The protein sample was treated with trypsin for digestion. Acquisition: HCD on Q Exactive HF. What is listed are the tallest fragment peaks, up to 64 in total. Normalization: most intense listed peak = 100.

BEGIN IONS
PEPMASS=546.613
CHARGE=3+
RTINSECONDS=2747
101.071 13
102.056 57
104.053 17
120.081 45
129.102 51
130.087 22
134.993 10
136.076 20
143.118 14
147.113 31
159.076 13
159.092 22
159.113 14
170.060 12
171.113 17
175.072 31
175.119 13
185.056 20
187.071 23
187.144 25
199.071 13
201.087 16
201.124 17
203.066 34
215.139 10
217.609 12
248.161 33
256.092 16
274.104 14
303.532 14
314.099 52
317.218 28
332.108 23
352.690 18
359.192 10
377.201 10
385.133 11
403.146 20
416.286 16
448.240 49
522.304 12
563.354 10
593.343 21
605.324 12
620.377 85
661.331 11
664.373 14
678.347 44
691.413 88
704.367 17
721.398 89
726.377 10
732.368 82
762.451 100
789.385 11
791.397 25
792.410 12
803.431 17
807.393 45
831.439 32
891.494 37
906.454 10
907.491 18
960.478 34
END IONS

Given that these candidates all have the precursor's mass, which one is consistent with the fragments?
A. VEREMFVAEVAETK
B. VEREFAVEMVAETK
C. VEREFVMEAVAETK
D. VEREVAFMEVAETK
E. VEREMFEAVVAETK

Final answer: B, VEREFAVEMVAETK. Matching the b and y ions to the spectrum gives 4 for A, 11 for B, 5 for C, 6 for D and 4 for E.

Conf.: secure
Peak identities: 147.113 [y1]; 248.161 [y2]; 377.201 [y3]; 448.240 [y4]; 678.347 [y6]; 807.393 [y7]; 906.454 [y8]; 661.331 [b5]; 732.368 [b6]; 831.439 [b7]; 960.478 [b8]; 129.102 [y1-H2O]; 130.087 [y1-NH3]; 359.192 [y3-H2O]; 789.385 [y7-H2O]; 201.124 [a2]; 102.056 [Imm-E]; 104.053 [Imm-M]; 120.081 [Imm-F]